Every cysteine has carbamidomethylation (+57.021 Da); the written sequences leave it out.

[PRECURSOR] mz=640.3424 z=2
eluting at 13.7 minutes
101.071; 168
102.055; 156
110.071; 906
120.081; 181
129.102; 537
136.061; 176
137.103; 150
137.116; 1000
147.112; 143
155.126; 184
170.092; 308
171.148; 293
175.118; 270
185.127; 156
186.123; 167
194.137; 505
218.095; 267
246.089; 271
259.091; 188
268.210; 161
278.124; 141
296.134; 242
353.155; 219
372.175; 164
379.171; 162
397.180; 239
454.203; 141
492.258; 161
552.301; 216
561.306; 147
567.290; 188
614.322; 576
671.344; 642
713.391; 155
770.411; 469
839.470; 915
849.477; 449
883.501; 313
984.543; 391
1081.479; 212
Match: no reliable match
Measured neutral mass: 1278.670 Da

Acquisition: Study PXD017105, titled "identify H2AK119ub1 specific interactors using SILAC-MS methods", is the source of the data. Sample from Homo sapiens. Sample details: strain: HEK293T; material: nuclear extract pull-down; extract: mononucleosome pull-down, in-gel digest; bait: H2AK119ub1 mononucleosome and unmodified H2A mononucleosome mixed. Proteins were subjected to digestion with trypsin. The peptide ions were fragmented by HCD; the mass spectrometer was Q Exactive.